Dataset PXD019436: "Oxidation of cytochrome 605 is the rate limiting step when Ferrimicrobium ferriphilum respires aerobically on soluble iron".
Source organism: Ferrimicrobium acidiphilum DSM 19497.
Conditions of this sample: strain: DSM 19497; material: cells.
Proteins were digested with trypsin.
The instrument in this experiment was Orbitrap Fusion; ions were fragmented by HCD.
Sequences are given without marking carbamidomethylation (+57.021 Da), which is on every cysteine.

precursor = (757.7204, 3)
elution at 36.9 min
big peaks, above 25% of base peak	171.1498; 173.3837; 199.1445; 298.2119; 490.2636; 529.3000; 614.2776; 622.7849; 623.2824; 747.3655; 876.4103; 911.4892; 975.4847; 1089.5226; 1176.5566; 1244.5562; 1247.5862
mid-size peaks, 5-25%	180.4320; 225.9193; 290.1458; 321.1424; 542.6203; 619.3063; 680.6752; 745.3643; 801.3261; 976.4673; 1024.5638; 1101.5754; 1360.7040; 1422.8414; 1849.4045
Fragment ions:
| m/z | ion |
|---|---|
| 171.1498 | a2 |
| 199.1445 | b2 |
| 290.1458 | y2 |
| 298.2119 | b3 |
| 490.2636 | y4 |
| 619.3063 | y5 |
| 745.3643 | y13(2+) |
| 747.3655 | y6 |
| 876.4103 | y7 |
| 911.4892 | b9 |
| 975.4847 | y8 |
| 1024.5638 | b10 |
| 1089.5226 | y9 |
| 1176.5566 | y10 |
| 1247.5862 | y11 |
Best hit: VVVLANDAELASNVEQESLDR
Certainty: very high, 99%
Modified residues: none | Elemental formula: C95H159N27O37 | Mass error: +0.2 ppm | Matched intensity: 56% | Backbone bonds with an ion: 13 of 20 | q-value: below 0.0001 | Protein: ATP synthase epsilon chain (atpC, A0A0D8FWQ8) | Protein's organism: Ferrimicrobium acidiphilum | Stretches of unproven order: L4-A8, S18-L19, D20-R21